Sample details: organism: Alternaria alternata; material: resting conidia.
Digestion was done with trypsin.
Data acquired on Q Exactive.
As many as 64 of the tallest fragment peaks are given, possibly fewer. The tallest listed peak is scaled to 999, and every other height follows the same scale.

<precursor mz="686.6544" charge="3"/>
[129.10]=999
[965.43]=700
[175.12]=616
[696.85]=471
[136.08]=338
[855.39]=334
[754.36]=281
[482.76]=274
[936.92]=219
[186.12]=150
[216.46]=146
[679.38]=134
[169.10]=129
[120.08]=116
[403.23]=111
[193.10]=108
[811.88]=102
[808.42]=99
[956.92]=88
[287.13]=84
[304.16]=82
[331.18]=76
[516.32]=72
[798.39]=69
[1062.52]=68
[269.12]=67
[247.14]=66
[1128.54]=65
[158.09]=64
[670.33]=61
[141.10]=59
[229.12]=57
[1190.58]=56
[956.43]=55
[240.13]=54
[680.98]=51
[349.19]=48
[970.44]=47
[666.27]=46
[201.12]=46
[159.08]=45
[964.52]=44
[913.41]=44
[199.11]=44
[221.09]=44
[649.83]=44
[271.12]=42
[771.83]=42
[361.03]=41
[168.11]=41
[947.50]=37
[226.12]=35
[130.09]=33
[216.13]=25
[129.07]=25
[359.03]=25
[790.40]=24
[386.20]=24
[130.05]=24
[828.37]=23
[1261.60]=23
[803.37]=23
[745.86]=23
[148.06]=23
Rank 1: KGYSDDNAQDREYIVER
Estimated confidence: high
Modified residues: none; Molecular formula: C86H132N26O33; Bonds covered: 13 of 16; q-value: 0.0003; Source protein: Pex19-domain-containing protein (AA0117_g5543, A0A177DEC6); Position in protein: 293-309
Marked peaks: Imm-Y 136.08; y1-NH3 158.09; b2-H2O 168.11; b2-NH3 169.10; y1 175.12; b2 186.12; int. GY-CO 193.10; int. VE-CO 201.12; int. GY 221.09; int. VE 229.12; y2-NH3 287.13; y2 304.16; b3-H2O 331.18; b3 349.19; y3-NH3 386.20; y3 403.23; y7++ 482.76; y4 516.32; b6 666.27; y5 679.38; parent-NH3+++ 680.98; y11++ 696.85; y12++ 754.36; b13++ 771.83; y6-H2O 790.40; y13-NH3++ 803.37; y6 808.42; y13++ 811.88; b14++ 828.37; y14++ 855.39; y15++ 936.92; y7-NH3 947.50; y16-H2O++ 956.43; y16-NH3++ 956.92; y7 964.52; y16++ 965.43; y8-NH3 1062.52; y9-NH3 1190.58